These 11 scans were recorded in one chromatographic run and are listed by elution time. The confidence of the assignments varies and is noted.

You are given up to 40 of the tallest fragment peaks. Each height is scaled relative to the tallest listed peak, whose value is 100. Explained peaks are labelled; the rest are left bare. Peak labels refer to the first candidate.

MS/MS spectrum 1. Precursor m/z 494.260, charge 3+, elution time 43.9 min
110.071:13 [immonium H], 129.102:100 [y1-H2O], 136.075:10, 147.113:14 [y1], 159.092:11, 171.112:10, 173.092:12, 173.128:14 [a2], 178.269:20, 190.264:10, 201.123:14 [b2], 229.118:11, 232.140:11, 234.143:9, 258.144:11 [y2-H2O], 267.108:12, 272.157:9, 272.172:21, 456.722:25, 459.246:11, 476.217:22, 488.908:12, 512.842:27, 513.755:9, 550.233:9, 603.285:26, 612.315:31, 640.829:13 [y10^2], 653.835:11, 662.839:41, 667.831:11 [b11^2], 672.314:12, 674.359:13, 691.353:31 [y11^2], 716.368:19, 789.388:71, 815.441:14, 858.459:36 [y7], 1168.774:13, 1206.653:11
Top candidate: VTVEH(+57.02)PDKLEEK
Assignment confidence: 0.20
Not ruled out: VTVE(+57.02)HPDKLEEK, probability 0.20; none of these, probability 0.60

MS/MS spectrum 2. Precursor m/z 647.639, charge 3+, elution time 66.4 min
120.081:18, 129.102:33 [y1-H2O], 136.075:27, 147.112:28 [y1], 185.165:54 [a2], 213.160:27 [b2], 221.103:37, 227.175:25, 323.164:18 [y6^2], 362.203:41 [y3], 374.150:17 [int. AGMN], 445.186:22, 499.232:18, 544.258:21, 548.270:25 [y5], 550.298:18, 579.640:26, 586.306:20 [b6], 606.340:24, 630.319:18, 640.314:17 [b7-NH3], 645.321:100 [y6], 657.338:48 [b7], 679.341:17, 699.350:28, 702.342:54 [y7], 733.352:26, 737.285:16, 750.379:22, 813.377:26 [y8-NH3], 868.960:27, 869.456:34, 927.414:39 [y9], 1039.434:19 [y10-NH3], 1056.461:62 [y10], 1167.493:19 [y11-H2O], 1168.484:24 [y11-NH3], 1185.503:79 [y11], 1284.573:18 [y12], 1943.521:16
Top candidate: VIAGMNAVEEN(-17.03)QGPGESQK
Assignment confidence: 0.40
Not ruled out: VIAGMNAVEENQ(-17.03)GPGESQK, probability 0.35; none of these, probability 0.25

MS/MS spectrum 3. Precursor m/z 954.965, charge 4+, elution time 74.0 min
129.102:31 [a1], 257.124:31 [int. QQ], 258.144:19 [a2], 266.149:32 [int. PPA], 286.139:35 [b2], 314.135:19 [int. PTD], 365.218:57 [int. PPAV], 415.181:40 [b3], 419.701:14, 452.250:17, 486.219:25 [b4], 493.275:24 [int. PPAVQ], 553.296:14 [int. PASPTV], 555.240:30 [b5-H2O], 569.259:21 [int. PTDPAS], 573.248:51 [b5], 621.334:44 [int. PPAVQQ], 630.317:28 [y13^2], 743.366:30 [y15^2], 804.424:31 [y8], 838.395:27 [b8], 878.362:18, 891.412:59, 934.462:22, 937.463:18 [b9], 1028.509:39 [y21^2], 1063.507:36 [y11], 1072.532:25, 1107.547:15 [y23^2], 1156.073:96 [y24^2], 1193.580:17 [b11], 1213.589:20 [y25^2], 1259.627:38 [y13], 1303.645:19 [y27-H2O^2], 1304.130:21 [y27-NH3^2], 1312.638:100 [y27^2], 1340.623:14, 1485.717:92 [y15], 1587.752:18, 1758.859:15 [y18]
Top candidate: (+57.02)-VEEASPPAVQQPTDPASPTVATTPEPVGSDAGDKNATK
Assignment confidence: 0.30
Not ruled out: VE(+57.02)EASPPAVQQPTDPASPTVATTPEPVGSDAGDKNATK, probability 0.05; none of these, probability 0.65

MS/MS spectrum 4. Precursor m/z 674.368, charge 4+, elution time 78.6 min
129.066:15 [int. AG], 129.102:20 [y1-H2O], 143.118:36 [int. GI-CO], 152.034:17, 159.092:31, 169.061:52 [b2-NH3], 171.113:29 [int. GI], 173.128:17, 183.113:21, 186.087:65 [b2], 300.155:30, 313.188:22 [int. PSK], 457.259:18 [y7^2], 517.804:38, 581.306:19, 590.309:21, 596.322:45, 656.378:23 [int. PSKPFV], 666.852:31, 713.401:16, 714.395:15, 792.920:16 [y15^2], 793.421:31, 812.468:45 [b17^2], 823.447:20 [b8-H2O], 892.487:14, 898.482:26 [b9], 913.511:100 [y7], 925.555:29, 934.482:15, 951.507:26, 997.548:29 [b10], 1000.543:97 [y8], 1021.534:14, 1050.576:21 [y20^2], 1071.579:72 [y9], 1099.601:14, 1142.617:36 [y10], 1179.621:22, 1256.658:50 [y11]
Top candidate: GQPSKPFVGVLSAGINAASPNK(+114.03)ELAK
Assignment confidence: 0.30
Not ruled out: none of these, probability 0.70

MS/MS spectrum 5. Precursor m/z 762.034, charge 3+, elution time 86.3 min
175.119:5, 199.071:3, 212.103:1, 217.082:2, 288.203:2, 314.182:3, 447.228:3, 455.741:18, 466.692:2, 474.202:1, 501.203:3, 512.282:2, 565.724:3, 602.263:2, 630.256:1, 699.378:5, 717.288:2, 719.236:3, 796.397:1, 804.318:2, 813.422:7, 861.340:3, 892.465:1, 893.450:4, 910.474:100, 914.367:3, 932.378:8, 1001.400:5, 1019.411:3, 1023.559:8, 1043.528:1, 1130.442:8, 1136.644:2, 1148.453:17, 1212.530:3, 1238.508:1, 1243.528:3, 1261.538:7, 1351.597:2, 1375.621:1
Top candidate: no peptide assigned

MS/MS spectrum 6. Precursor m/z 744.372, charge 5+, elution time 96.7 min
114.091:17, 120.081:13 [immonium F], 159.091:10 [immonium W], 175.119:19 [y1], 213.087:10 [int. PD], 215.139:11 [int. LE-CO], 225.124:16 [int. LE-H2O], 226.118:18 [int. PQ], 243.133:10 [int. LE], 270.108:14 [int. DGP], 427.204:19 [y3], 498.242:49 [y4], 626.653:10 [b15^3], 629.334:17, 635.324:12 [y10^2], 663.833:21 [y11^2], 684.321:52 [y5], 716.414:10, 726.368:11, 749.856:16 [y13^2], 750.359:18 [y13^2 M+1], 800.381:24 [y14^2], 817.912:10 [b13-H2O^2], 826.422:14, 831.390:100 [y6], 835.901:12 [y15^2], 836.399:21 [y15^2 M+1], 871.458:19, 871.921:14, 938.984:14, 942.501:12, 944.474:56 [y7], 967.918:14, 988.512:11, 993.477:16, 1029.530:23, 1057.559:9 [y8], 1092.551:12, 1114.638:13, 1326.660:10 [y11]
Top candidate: VTVEHPDK(+100.02)LEEKFPQVAATGDGPDIIFWAHDR
Assignment confidence: 0.20
Not ruled out: VTVEHPDKLEEK(+100.02)FPQVAATGDGPDIIFWAHDR, probability 0.15; none of these, probability 0.65

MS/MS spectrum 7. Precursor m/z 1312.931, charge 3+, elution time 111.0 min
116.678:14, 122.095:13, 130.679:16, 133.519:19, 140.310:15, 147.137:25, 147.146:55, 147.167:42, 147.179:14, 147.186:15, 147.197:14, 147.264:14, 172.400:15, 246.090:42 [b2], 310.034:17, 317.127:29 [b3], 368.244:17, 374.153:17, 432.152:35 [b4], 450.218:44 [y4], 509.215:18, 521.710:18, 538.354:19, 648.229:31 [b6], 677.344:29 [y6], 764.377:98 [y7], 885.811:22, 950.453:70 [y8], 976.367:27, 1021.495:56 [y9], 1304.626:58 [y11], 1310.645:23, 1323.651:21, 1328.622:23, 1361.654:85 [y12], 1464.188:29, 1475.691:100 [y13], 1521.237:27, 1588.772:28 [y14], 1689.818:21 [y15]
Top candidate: MNADTDYSIAEAAFNKGETAM(+15.99)TINGPWAWSNIDTSK
Assignment confidence: 0.90
Not ruled out: nothing close
PTMs: oxidation on M21
Monoisotopic mass: 3935.7618 Da
Matched intensity: 57%
Cleavages seen: 14 of 35
Species: Escherichia coli

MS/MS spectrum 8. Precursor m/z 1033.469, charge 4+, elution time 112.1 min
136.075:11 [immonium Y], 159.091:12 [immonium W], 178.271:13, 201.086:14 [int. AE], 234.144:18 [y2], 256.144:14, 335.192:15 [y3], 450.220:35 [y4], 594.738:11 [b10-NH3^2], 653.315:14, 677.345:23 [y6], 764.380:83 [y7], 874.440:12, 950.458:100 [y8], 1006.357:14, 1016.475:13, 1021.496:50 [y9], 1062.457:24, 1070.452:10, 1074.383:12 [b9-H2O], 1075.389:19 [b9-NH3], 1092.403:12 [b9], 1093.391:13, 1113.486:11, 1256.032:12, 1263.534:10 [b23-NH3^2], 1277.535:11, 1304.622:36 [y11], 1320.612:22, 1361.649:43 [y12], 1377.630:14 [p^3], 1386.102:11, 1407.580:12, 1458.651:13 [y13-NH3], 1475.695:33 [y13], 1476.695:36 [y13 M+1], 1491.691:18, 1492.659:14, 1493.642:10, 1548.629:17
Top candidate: H(+57.02)MNADTDYSIAEAAFNKGETAM(+15.99)TINGPWAWSNIDTSK
Assignment confidence: 0.10
Not ruled out: HMNADTD(+57.02)YSIAEAAFNKGETAM(+15.99)TINGPWAWSNIDTSK, probability 0.05; (+57.02)-HMNADTDYSIAEAAFNKGETAM(+15.99)TINGPWAWSNIDTSK, probability 0.05; HMNAD(+57.02)TDYSIAEAAFNKGETAM(+15.99)TINGPWAWSNIDTSK, probability 0.05; none of these, probability 0.75

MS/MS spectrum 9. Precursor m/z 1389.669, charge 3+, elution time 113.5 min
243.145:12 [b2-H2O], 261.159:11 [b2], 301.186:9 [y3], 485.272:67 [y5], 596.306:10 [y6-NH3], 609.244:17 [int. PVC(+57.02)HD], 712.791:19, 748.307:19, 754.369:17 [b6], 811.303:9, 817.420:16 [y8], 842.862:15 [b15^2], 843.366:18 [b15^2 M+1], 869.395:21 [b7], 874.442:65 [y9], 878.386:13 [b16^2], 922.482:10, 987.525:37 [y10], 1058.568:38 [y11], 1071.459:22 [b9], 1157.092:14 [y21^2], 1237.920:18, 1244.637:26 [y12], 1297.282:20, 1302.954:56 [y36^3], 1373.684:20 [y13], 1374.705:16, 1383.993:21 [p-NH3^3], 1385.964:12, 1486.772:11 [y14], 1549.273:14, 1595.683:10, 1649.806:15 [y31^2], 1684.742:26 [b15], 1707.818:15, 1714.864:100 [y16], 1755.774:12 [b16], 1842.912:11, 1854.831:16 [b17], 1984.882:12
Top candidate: LFPVC(+57.02)HDSDE(-18.01)SDTAKAVEVQNKPMIEWALGGFQPSGPK
Assignment confidence: 0.10
Not ruled out: LFPVC(+57.02)HDSDESD(-18.01)TAKAVEVQNKPMIEWALGGFQPSGPK, probability 0.10; LFPVC(+57.02)HDSDES(-18.01)DTAKAVEVQNKPMIEWALGGFQPSGPK, probability 0.10; LFPVC(+57.02)HDSDESDT(-18.01)AKAVEVQNKPMIEWALGGFQPSGPK, probability 0.05; none of these, probability 0.65

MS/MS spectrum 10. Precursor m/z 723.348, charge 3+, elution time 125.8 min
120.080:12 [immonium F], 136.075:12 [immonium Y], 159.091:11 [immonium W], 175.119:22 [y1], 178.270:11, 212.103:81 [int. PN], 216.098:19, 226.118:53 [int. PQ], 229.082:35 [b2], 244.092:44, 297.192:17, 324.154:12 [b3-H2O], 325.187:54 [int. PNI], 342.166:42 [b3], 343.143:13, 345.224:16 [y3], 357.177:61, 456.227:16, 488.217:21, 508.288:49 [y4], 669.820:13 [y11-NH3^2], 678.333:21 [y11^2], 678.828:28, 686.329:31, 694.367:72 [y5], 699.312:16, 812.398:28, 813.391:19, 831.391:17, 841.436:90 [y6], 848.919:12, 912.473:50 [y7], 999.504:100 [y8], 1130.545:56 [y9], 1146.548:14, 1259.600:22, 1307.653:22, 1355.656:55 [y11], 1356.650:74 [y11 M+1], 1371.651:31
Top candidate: (+42.01)-GEIM(+15.99)PNIPQMSAFWYAVR
Assignment confidence: 0.70
Not ruled out: (+42.01)-GEIMP(+15.99)NIPQMSAFWYAVR, probability 0.05; none of these, probability 0.25

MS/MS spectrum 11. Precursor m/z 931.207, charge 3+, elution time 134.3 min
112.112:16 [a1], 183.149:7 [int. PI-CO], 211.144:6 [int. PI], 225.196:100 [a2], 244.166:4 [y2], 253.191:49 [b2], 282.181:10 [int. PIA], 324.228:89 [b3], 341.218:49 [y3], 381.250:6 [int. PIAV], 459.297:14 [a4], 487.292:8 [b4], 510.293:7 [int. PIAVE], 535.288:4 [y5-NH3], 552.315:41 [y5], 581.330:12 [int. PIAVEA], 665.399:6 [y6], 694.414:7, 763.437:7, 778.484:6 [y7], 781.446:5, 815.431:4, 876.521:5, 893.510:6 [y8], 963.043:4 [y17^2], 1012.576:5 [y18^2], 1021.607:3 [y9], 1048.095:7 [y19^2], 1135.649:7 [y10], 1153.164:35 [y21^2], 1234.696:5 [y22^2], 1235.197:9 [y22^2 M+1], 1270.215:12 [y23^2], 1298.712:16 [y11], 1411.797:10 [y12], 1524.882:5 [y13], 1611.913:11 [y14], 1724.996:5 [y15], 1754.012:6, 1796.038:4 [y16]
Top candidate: (+26.02)-LIAYPIAVEALSLIYNKDLLPNPPK
Assignment confidence: 0.80
Not ruled out: none of these, probability 0.20

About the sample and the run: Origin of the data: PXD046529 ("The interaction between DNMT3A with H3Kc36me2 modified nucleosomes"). Species sampled: Homo sapiens. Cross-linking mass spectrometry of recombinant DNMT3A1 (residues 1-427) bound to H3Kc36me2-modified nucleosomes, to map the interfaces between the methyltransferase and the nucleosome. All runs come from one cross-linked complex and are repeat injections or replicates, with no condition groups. Sample conditions: material: recombinant DNMT3A1 (1-427) in complex with H3Kc36me2 nucleosomes; treatment: EDC/sulfo-NHS cross-linking; extract: gel bands above DNMT3A1 1-427, tryptic digest. Proteolytic enzyme: trypsin. Instrument used: Orbitrap Fusion Lumos.